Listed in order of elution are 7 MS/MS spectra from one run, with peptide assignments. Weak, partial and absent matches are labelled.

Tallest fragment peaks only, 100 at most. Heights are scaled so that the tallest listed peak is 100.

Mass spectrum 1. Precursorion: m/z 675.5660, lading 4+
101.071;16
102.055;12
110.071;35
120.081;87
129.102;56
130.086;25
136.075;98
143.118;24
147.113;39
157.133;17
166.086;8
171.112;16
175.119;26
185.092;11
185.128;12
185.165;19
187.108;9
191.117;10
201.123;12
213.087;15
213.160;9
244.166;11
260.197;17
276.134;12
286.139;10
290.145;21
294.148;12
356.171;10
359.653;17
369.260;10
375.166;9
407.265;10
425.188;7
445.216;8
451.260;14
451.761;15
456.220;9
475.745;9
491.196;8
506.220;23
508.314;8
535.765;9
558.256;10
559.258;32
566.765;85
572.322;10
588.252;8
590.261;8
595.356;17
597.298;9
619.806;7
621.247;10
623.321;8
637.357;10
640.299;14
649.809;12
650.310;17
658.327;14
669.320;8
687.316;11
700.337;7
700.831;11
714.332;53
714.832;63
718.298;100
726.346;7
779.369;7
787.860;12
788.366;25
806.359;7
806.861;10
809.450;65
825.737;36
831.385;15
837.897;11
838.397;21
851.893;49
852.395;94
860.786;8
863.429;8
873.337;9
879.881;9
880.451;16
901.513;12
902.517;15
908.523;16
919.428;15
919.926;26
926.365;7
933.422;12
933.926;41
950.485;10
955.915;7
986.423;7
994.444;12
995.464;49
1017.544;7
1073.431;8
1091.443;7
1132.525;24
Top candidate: RPSDRELSEPMEFQYLPDTDDR picked at isotope +3 [high]
Ions assigned:
101.07	Q immonium
102.06	E immonium
120.08	F immonium
136.08	Y immonium
175.12	y1
290.15	y2
359.65	y6(2+)
456.22	b4
506.22	y4
535.77	b9(2+)
621.25	y5
649.81	b11(2+)
650.31	b11(2+) 13C
714.33	b12(2+)
714.83	b12(2+) 13C
718.30	y6
787.86	b13(2+)
788.37	b13(2+) 13C
831.39	y7
851.89	b14(2+)
852.40	b14(2+) 13C
933.42	b15(2+)
933.93	b15(2+) 13C
994.44	y8

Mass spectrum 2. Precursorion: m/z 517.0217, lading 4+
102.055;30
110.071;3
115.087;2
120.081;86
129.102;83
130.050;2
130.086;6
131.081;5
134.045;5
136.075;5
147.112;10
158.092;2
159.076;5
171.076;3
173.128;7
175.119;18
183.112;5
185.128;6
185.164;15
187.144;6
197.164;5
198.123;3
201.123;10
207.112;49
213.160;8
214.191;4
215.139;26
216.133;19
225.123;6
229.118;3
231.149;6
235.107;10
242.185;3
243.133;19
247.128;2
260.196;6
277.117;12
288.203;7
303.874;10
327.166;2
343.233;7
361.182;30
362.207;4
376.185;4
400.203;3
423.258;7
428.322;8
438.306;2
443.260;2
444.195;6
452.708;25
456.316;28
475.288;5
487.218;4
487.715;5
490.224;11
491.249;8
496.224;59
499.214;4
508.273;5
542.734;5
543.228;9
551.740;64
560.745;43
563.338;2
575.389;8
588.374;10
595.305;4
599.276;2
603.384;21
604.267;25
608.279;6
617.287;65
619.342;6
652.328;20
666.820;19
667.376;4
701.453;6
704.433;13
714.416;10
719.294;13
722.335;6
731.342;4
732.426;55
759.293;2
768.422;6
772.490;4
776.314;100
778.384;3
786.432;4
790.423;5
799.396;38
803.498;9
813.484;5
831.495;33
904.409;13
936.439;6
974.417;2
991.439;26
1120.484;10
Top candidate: KITIFEVLESKGDNEGER picked at isotope +1 [high]
Ions assigned:
102.06	E immonium
120.08	F immonium
158.09	y1-NH3
175.12	y1
185.16	int(VL-CO)
187.14	int(IT-CO)
198.12	int(SK-H2O)
201.12	int(EV-CO)
213.16	int(VL)
214.19	a2
215.14	int(IT)
216.13	int(SK)
225.12	int(LE-H2O)
229.12	int(EV)
242.19	b2
243.13	int(LE)
277.12	int(FE)
343.23	b3
361.18	y3
362.21	int(TIF)
376.19	int(FEV)
428.32	a4
438.31	b4-H2O
444.20	y8-NH3(2+)
452.71	y8(2+)
456.32	b4
475.29	int(ITIF)
487.22	y9-H2O(2+)
487.72	y9-NH3(2+)
490.22	y4
491.25	int(TIFE)
496.22	y9(2+)
551.74	y10-H2O(2+)
560.75	y10(2+)
575.39	a5
603.38	b5
604.27	y5
608.28	y11-H2O(2+)
617.29	y11(2+)
666.82	y12(2+)
704.43	a6
714.42	b6-H2O
719.29	y6
722.34	y13-H2O(2+)
731.34	y13(2+)
732.43	b6
759.29	y7-NH3
776.31	y7
803.50	a7
813.48	b7-H2O
831.50	b7
904.41	y8
974.42	y9-NH3
991.44	y9
1120.48	y10

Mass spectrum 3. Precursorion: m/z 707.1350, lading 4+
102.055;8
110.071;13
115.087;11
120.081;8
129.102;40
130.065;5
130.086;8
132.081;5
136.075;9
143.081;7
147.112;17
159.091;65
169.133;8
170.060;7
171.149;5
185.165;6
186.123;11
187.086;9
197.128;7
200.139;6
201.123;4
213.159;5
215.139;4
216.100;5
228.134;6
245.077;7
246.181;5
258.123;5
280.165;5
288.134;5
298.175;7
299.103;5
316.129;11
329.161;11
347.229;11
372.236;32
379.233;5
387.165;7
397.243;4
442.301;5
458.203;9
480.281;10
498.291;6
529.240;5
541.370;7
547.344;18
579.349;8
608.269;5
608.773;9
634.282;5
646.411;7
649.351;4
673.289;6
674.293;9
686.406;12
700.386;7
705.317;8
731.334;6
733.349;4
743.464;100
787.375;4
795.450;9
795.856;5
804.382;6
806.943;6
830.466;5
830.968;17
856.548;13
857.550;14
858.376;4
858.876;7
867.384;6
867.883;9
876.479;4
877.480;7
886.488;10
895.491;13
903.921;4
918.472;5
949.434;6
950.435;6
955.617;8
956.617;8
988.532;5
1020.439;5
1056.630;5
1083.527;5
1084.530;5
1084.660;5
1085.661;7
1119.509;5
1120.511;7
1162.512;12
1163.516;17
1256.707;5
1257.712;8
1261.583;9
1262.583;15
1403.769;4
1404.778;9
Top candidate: SKLLVLEDENANVDEVELKPDTLIK picked at isotope +1 [fairly high]
Ions assigned:
102.06	E immonium
129.10	y1-H2O
130.09	y1-NH3
147.11	y1
442.30	b4
541.37	b5
686.41	y6
700.39	y12(2+)
806.94	y14(2+)
1056.63	y9

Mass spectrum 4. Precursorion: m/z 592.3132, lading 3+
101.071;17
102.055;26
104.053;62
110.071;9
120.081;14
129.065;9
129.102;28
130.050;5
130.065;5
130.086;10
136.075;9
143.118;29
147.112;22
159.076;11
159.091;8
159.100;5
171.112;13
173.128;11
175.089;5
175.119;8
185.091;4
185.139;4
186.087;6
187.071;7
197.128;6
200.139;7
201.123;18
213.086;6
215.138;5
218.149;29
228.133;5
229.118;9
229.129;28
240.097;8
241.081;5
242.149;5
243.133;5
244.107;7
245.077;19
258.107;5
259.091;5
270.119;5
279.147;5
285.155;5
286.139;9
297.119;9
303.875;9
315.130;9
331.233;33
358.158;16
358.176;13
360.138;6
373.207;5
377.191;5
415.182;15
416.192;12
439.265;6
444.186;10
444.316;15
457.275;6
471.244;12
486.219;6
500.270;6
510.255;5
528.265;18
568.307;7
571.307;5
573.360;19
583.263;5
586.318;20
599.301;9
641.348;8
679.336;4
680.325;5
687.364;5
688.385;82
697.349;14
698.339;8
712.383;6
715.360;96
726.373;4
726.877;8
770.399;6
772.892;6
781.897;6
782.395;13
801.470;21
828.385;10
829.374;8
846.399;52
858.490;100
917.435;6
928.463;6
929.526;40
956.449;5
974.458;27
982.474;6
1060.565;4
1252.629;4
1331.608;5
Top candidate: KNLTEEMAGLDEIIAK [high]
Ions assigned:
101.07	int(AG-CO)
102.06	E immonium
104.05	M immonium
129.07	int(AG)
129.10	y1-H2O
130.09	y1-NH3
143.12	int(GL-CO)
147.11	y1
171.11	int(GL)
197.13	int(LT-H2O)
200.14	y2-H2O
201.12	y2-NH3
215.14	int(LT)
218.15	y2
228.13	int(NL)
229.12	int(LD)
241.08	int(EE-H2O)
242.15	int(AGL)
243.13	int(EI)
245.08	int(DE)
259.09	int(EE)
286.14	int(GLD)
331.23	y3
358.16	int(LDE)
360.14	int(TEE)
415.18	int(GLDE)
439.27	b4-H2O
444.32	y4
457.28	b4
471.24	int(LDEI)
568.31	b5-H2O
573.36	y5
586.32	b5
687.36	a6
688.39	y6
697.35	b6-H2O
698.34	b6-NH3
715.36	b6
801.47	y7
828.39	b7-H2O
829.37	b7-NH3
846.40	b7
858.49	y8
917.44	b8
929.53	y9
956.45	b9-H2O
974.46	b9
1060.57	y10
1331.61	b12

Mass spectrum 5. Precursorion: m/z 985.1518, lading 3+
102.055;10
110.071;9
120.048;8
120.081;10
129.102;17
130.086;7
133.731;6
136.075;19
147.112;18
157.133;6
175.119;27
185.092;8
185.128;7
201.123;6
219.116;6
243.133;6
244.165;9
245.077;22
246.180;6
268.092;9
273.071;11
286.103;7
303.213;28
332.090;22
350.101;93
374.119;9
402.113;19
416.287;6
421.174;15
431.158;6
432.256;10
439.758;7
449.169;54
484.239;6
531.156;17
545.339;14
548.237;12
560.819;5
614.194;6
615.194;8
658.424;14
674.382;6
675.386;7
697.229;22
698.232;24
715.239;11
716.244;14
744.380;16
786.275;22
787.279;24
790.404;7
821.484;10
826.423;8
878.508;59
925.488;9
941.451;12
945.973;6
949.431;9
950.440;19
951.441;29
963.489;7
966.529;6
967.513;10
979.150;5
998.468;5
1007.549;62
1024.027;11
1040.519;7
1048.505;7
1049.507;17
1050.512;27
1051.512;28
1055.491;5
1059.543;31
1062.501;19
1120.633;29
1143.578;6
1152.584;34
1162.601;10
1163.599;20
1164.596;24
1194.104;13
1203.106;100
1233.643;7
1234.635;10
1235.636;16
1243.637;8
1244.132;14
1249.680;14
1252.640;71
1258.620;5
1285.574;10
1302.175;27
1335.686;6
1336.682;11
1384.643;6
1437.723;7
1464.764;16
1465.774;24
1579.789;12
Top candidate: DSM[Oxidation]VVTWARPVDDGGTEIEGYILEKR picked at isotope +1 [high]
Ions assigned:
102.06	E immonium
136.08	Y immonium
175.12	y1
201.12	int(VT)
243.13	int(EI)
286.10	b3-CH4SO
303.21	y2
332.09	b3-H2O
350.10	b3
421.17	a4
431.16	b4-H2O
432.26	y3
439.76	y7(2+)
449.17	b4
484.24	b5-CH4SO
545.34	y4
548.24	b5
560.82	y9(2+)
658.42	y5
790.40	y14(2+)
821.48	y6
878.51	y7
945.97	y17(2+)
963.49	precursor-CH4SO(3+)
1007.55	y8
1024.03	y18(2+)
1059.54	y19(2+)
1062.50	b9
1120.63	y9
1143.58	y20-H2O(2+)
1152.58	y20(2+)
1194.10	y21-H2O(2+)
1203.11	y21(2+)
1243.64	y22-H2O(2+)
1244.13	y22-NH3(2+)
1249.68	y10
1252.64	y22(2+)
1258.62	b11
1302.18	y23(2+)
1464.76	y13
1465.77	y13 13C
1579.79	y14

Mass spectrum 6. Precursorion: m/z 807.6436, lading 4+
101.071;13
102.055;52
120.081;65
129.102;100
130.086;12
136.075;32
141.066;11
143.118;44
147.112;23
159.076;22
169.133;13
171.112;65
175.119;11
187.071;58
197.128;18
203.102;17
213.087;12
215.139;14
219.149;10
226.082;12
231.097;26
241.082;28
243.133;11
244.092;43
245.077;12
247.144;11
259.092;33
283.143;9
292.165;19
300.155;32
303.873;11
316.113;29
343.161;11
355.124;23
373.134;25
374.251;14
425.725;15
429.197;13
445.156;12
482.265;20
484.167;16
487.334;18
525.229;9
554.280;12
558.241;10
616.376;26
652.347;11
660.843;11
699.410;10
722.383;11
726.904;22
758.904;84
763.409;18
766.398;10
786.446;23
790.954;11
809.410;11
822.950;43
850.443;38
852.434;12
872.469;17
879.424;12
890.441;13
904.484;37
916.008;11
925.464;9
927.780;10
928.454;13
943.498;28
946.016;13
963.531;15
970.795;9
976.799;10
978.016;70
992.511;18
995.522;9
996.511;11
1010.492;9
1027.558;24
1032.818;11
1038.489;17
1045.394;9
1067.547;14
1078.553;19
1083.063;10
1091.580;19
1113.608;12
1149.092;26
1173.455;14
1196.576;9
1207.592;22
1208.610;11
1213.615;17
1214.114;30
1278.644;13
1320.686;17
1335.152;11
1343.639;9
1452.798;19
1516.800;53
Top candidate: IGEEENEEDQVFYKPVIEDLSM[Oxidation]ELARK picked at isotope +1 [high]
Ions assigned:
101.07	Q immonium
102.06	E immonium
120.08	F immonium
129.10	y1-H2O
130.09	y1-NH3
136.08	Y immonium
143.12	a2
147.11	y1
159.08	int(GE-CO)
169.13	int(PV-CO)
171.11	b2
187.07	int(GE)
197.13	int(PV)
215.14	int(IE-CO)
219.15	int(VF-CO)
226.08	int(EN-H2O)
231.10	int(EE-CO)
241.08	int(EE-H2O)
243.13	int(IE)
244.09	int(EN)
245.08	int(ED)
247.14	int(VF)
259.09	int(EE)
292.17	int(YK)
300.16	b3
316.11	int(GEE)
343.16	int(DQV)
355.12	int(EEN-H2O)
373.13	int(EEN)
374.25	y3
425.73	y7(2+)
429.20	b4
445.16	int(GEEE)
482.27	y8(2+)
487.33	y4
554.28	int(PVIED)
558.24	b5
616.38	y5
652.35	y16(3+)
660.84	y11(2+)
699.41	y6-CH4SO
726.90	y13-CH4SO(2+)
758.90	y13(2+)
763.41	y6
766.40	y19(3+)
786.45	y7-CH4SO
790.95	y14-CH4SO(2+)
809.41	y20(3+)
822.95	y14(2+)
850.44	y7
852.43	y21(3+)
890.44	y22(3+)
904.48	y15(2+)
946.02	y16-CH4SO(2+)
963.53	y8
978.02	y16(2+)
1027.56	y17(2+)
1038.49	y26(3+)
1045.39	b9
1078.55	y9
1083.06	y18-NH3(2+)
1091.58	y18(2+)
1149.09	y19(2+)
1173.46	b10
1207.59	y10
1213.62	y20(2+)
1214.11	y20(2+) 13C
1320.69	y11
1335.15	y22(2+)
1452.80	y13-CH4SO
1516.80	y13

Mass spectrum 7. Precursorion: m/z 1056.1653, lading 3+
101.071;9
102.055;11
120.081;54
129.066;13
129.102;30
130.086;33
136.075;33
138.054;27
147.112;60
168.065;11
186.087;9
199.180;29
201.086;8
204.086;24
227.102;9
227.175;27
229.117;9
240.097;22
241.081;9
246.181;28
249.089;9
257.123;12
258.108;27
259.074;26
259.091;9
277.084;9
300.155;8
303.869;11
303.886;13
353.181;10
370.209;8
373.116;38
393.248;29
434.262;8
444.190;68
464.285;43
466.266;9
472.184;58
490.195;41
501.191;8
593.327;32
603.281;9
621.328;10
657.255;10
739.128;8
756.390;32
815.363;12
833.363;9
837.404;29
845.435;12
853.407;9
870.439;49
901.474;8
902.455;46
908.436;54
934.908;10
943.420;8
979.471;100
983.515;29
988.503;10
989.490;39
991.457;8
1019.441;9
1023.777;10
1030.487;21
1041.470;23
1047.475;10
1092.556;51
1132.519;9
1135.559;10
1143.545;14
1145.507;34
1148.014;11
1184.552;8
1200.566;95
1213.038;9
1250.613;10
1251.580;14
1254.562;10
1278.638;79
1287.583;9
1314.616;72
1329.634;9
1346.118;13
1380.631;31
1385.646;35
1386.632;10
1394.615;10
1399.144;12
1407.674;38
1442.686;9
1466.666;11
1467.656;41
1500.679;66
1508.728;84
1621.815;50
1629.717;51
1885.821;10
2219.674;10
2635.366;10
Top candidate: EQLPPMSEDFLLDALSEDFSGPQN[Deamidated]ASSLK [low]; alternatively EQLPPMSEDFLLDALSEDFSGPQ[Deamidated]NASSLK [very low]
The fragments leave the site open.
Ions assigned under the best match:
101.07	Q immonium
102.06	a1
120.08	F immonium
129.10	y1-H2O
130.09	y1-NH3
147.11	y1
240.10	b2-H2O
241.08	b2-NH3
258.11	b2
353.18	b3-H2O
434.26	y4
845.44	y8
902.46	y9
989.49	y10
1251.58	y12
1287.58	b11
1380.63	y13
1467.66	y14

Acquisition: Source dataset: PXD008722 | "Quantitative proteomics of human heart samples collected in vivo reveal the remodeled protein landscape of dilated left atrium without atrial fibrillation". Source species: Homo sapiens. Sample conditions: material: right atrium biopsy; clinical group: mitral valve regurgitation; fraction: 11. The peptides come from proteins digested with trypsin. Note that the data were acquired on Q Exactive with HCD fragmentation.